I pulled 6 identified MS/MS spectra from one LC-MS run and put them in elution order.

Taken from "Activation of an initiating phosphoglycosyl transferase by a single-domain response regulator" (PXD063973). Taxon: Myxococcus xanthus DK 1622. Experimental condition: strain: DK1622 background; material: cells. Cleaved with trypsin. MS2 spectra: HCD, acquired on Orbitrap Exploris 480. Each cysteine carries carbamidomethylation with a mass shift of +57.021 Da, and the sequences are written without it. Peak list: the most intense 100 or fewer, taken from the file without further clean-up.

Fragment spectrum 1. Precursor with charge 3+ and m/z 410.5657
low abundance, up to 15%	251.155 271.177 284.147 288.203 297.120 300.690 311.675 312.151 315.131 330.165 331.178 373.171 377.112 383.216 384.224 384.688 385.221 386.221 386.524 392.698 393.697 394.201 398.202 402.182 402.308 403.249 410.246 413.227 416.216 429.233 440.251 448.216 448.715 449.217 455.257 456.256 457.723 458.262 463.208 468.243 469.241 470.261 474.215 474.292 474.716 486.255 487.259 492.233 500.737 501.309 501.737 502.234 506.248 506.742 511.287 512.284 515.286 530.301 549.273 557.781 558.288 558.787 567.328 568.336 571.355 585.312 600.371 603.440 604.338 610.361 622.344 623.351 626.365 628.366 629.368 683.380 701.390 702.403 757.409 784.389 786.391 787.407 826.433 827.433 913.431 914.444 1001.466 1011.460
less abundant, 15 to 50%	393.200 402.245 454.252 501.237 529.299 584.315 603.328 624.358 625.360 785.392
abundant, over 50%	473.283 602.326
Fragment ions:
| m/z | ion |
|---|---|
| 288.20 | y2 +LR |
| 402.25 | y3 +N |
| 473.28 | y4 +A |
| 602.33 | y5 +E |
| 701.39 | y6 +V |
| 416.22 | b4 |
| 529.30 | b5 +L |
| 628.37 | b6 +V |
| 757.41 | b7 +E |
| 271.18 | y2-NH3 |
| 385.22 | y3-NH3 |
| 584.32 | y5-H2O |
| 683.38 | y6-H2O |
| 398.20 | b4-H2O |
| 511.29 | b5-H2O |
| 610.36 | b6-H2O |
| 600.37 | a6 |
| 297.12 | EAN-H2O internal |
| 315.13 | EAN internal |
| 330.17 | SEL internal |
| 429.23 | SELV internal |
| 458.26 | KSEL internal |
| 386.22 | y3-NH3 iso1 |
| 403.25 | y3 iso1 |
| 530.30 | b5 iso1 |
| 603.33 | y5 iso1 |
| 629.37 | b6 iso1 |
Possible identities: {"AKSELVEANLR": 0.99}
PTMs: none | Theoretical neutral mass: 1228.6776 Da
Probably co-isolated: LLSECGLAHAR (3+, m/z 409.55): y3 383.22, y4 454.25, y6 624.36, y7 784.39, y8 913.43

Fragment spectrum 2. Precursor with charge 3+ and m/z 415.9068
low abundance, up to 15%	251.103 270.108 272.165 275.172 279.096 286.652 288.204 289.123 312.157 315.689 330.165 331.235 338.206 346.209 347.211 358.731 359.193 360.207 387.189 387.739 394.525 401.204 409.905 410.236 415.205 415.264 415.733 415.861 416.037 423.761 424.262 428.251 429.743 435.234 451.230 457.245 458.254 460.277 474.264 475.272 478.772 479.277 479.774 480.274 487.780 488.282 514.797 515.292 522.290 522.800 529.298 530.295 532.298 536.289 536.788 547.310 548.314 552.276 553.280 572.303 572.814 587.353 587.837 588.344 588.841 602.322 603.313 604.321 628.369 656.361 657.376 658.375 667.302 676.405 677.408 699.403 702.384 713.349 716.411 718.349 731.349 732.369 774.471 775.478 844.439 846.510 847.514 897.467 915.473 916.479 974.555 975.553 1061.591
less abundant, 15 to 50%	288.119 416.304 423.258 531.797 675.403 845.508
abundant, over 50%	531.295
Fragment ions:
| m/z | ion |
|---|---|
| 331.24 | y3 +LAK |
| 460.28 | y4 +E |
| 547.31 | y5 +S |
| 675.40 | y6 +K |
| 338.21 | y6(2+) |
| 774.47 | y7 +V |
| 387.74 | y7(2+) |
| 845.51 | y8 +A |
| 423.26 | y8(2+) |
| 974.56 | y9 +E |
| 487.78 | y9(2+) |
| 1061.59 | y10 +S |
| 531.30 | y10(2+) |
| 587.84 | y11(2+) +I |
| 401.20 | b4 |
| 699.40 | b7 +AVK |
| 915.47 | b9 +SE |
| 529.30 | y5-H2O |
| 478.77 | y9-H2O(2+) |
| 522.29 | y10-H2O(2+) |
| 897.47 | b9-H2O |
| 409.91 | parent-H2O(3+) |
| 270.11 | SEA-H2O internal |
| 288.12 | SEA internal |
| 312.16 | ISE-H2O internal |
| 330.17 | ISE internal |
| 387.19 | SEAV internal |
| 289.12 | SEA internal iso1 |
| 410.24 | parent-H2O(3+) iso1 |
| 423.76 | y8(2+) iso1 |
| 424.26 | y8(2+) iso2 |
| 479.28 | y9-H2O(2+) iso1 |
| 488.28 | y9(2+) iso1 |
| 531.80 | y10(2+) iso1 |
| 532.30 | y10(2+) iso2 |
| 548.31 | y5 iso1 |
| 588.34 | y11(2+) iso1 |
| 588.84 | y11(2+) iso2 |
| 676.41 | y6 iso1 |
| 677.41 | y6 iso2 |
| 775.48 | y7 iso1 |
| 846.51 | y8 iso1 |
| 847.51 | y8 iso2 |
| 916.48 | b9 iso1 |
| 975.55 | y9 iso1 |
Possible identities: {"AISEAVKSELAK": 0.99}
PTMs: none | Theoretical neutral mass: 1244.6976 Da | From protein: GatB/Yqey domain protein (MXAN_5202, Q1D1W8)
Probably co-isolated: AKEVLDIQAGAK (3+, m/z 414.91): y3 275.17, y4 346.21, b4 428.25, y5 474.26, y6 587.35, b6 656.36

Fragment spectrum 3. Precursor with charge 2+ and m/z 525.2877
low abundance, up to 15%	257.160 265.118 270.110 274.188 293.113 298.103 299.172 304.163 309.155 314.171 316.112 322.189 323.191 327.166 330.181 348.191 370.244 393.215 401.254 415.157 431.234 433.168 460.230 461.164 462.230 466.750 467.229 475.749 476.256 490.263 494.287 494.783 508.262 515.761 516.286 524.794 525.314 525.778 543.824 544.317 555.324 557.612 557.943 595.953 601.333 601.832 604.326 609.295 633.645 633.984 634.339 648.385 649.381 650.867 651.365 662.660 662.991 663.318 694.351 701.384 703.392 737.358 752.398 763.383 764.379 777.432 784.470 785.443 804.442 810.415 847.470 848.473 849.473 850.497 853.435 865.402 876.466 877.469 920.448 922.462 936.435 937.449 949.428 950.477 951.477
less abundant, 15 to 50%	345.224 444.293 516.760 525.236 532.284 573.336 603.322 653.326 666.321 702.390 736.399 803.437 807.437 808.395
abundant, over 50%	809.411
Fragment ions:
| m/z | ion |
|---|---|
| 431.23 | y4 |
| 532.28 | y5 +T |
| 603.32 | y6 +A |
| 702.39 | y7 +V |
| 803.44 | y8 +T |
| 475.75 | y9(2+) +F |
| 348.19 | b3 +VFT |
| 393.22 | y8-H2O(2+) |
| 466.75 | y9-H2O(2+) |
| 330.18 | b3-H2O |
| 601.33 | b6-H2O |
| 516.29 | parent-H2O(2+) |
| 604.33 | y6 iso1 |
| 703.39 | y7 iso1 |
| 804.44 | y8 iso1 |
Possible identities: {"VFTVATGAQR": 0.90}
PTMs: none | Theoretical neutral mass: 1048.5665 Da | From protein: WD domain G-beta repeat/PBS lyase HEAT-like repeat protein (MXAN_0142, Q1DFZ8)
Probably co-isolated: EDAYEVAVR (2+, m/z 526.25): y2 274.19, b3 316.11, y3 345.22, y4 444.29, y5 573.34, y6 736.40, y7 807.44, y8 922.46

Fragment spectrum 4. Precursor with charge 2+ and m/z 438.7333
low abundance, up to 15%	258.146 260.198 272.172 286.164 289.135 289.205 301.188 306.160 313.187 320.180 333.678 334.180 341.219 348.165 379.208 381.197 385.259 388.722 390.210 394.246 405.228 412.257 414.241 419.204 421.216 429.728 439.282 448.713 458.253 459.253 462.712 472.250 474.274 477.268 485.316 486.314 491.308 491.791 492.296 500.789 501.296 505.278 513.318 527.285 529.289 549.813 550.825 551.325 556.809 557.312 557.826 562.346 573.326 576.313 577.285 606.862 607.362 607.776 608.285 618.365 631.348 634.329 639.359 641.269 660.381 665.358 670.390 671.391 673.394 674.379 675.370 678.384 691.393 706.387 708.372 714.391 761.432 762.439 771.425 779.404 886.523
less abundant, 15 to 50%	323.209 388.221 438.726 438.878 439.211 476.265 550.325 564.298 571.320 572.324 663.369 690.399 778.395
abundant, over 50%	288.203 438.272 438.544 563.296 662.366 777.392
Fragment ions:
| m/z | ion |
|---|---|
| 306.16 | y2 +MR |
| 405.23 | y3 +V |
| 476.27 | y4 +A |
| 563.30 | y5 +S |
| 662.37 | y6 +V |
| 777.39 | y7 +D |
| 289.14 | y2-NH3 |
| 458.25 | y4-H2O |
| 429.73 | parent-H2O(2+) |
| 258.15 | VSA internal |
| 459.25 | y4-H2O iso1 |
| 477.27 | y4 iso1 |
| 564.30 | y5 iso1 |
| 663.37 | y6 iso1 |
| 778.40 | y7 iso1 |
| 779.40 | y7 iso2 |
Possible identities: {"VDVSAVMR": 0.99}
PTMs: none | Theoretical neutral mass: 875.4535 Da | From protein: Polyketide synthase type I (MXAN_4526, Q1D3S9)

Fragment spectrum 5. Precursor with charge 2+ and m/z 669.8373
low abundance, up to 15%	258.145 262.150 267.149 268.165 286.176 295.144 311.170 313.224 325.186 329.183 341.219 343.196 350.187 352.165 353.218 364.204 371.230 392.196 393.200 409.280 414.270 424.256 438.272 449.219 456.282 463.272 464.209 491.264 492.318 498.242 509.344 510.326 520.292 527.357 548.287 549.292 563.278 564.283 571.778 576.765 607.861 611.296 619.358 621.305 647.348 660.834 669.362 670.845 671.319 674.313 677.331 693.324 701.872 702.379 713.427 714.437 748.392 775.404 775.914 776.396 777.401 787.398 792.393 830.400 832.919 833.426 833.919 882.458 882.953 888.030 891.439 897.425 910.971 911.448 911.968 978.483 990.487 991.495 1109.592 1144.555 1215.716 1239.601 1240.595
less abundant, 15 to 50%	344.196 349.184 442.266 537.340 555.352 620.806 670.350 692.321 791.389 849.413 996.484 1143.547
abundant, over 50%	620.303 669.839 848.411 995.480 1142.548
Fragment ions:
| m/z | ion |
|---|---|
| 262.15 | y2 +SR |
| 349.18 | y3 +S |
| 464.21 | y4 +D |
| 563.28 | y5 +V |
| 692.32 | y6 +E |
| 791.39 | y7 +V |
| 848.41 | y8 +G |
| 995.48 | y9 +F |
| 498.24 | y9(2+) |
| 1142.55 | y10 +F |
| 571.78 | y10(2+) |
| 1239.60 | y11 +P |
| 620.30 | y11(2+) |
| 344.20 | b3 +VPF |
| 491.26 | b4 +F |
| 548.29 | b5 +G |
| 647.35 | b6 +V |
| 776.40 | b7 +E |
| 990.49 | b9 +VD |
| 674.31 | y6-H2O |
| 830.40 | y8-H2O |
| 611.30 | y11-H2O(2+) |
| 463.27 | a4 |
| 520.29 | a5 |
| 619.36 | a6 |
| 660.83 | parent-H2O(2+) |
| 669.84 | parent(2+) |
| 267.15 | FF-CO internal |
| 295.14 | FF internal |
| 352.17 | FFG internal |
| 392.20 | PFF internal |
| 449.22 | PFFG internal |
| 677.33 | PFFGVE internal |
| 350.19 | y3 iso1 |
| 393.20 | PFF internal iso1 |
| 549.29 | b5 iso1 |
| 564.28 | y5 iso1 |
| 620.81 | y11(2+) iso1 |
| 621.31 | y11(2+) iso2 |
| 693.32 | y6 iso1 |
| 777.40 | b7 iso1 |
| 792.39 | y7 iso1 |
| 849.41 | y8 iso1 |
| 991.50 | b9 iso1 |
| 996.48 | y9 iso1 |
| 1143.55 | y10 iso1 |
| 1144.56 | y10 iso2 |
| 1240.60 | y11 iso1 |
Possible identities: {"VPFFGVEVDSSR": 0.99}
PTMs: none | Theoretical neutral mass: 1337.6616 Da | From protein: Carboxypeptidase Q (MXAN_0100, Q1DG40)

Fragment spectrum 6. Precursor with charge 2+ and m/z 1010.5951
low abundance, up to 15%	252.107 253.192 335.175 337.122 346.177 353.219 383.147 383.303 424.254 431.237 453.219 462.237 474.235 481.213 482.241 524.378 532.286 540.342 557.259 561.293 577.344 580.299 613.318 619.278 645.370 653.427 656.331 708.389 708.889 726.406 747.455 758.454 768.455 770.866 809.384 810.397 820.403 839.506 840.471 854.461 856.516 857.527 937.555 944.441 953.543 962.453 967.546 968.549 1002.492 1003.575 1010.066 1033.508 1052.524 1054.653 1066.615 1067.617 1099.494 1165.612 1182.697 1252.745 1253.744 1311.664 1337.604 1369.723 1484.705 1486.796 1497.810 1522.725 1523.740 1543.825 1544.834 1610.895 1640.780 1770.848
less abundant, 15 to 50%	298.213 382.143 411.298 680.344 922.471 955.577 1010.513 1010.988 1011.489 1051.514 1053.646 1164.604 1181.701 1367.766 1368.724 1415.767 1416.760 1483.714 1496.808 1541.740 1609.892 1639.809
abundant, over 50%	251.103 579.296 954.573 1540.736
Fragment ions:
| m/z | ion |
|---|---|
| 431.24 | y3 +QQR |
| 532.29 | y4 +T |
| 645.37 | y5 +L |
| 758.45 | y6 +L |
| 954.57 | y8 +PV |
| 1053.65 | y9 +V |
| 1181.70 | y10 +Q |
| 1252.75 | y11 +A |
| 1367.77 | y12 +D |
| 1496.81 | y13 +E |
| 1609.89 | y14 +L |
| 298.21 | b3 +LAL |
| 411.30 | b4 +I |
| 524.38 | b5 +L |
| 653.43 | b6 +E |
| 768.46 | b7 +D |
| 967.55 | b9 +AQ |
| 1066.62 | b10 +V |
| 839.51 | y7-H2O |
| 937.56 | y8-NH3 |
| 383.30 | a4 |
| 424.25 | QVPV internal |
| 955.58 | y8 iso1 |
| 968.55 | b9 iso1 |
| 1054.65 | y9 iso1 |
| 1067.62 | b10 iso1 |
| 1182.70 | y10 iso1 |
| 1253.74 | y11 iso1 |
| 1497.81 | y13 iso1 |
| 1610.90 | y14 iso1 |
Possible identities: {"LALILEDAQVPVLLTQQR": 0.99}
PTMs: none | Theoretical neutral mass: 2019.1728 Da | From protein: Non-ribosomal peptide synthase MxaA (MXAN_4525, Q1D3T0)
Probably co-isolated: SYMVGNGFLELETPFMGK (2+, m/z 1010.48): b2 251.10, y3 335.18, b3 382.14, b4 481.21, y4 482.24, y5 579.30, y6 680.34, y7 809.38, y8 922.47, y9 1051.51, y10 1164.60, y11 1311.66